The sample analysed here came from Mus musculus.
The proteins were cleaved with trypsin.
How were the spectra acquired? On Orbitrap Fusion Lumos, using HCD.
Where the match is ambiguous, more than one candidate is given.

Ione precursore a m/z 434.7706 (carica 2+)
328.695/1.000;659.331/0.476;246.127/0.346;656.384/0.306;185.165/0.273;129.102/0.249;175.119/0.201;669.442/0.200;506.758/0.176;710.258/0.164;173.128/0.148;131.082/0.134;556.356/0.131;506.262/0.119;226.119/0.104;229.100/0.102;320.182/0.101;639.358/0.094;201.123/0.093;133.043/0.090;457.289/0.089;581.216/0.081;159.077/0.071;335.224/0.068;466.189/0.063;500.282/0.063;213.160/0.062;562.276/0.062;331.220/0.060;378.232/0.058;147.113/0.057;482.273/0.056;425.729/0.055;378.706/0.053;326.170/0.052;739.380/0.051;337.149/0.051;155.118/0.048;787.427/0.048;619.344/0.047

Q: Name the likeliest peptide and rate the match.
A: LVPVERR (prob. 90%)

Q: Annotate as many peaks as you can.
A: {"y_1": 175.119, "y_2": 331.220, "y_5": 656.384, "y_5 2+": 328.695, "y_6 2+": 378.232, "b_2": 213.160, "y_5-NH3": 639.358, "y_5-NH3 2+": 320.182, "a_2": 185.165, "int(PVE)": 326.170, "int(PVER)": 482.273}

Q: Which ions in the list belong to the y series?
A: y1, y2, y5 and y6.

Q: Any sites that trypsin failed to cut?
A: 1, located after R6.

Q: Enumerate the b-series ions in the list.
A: b2.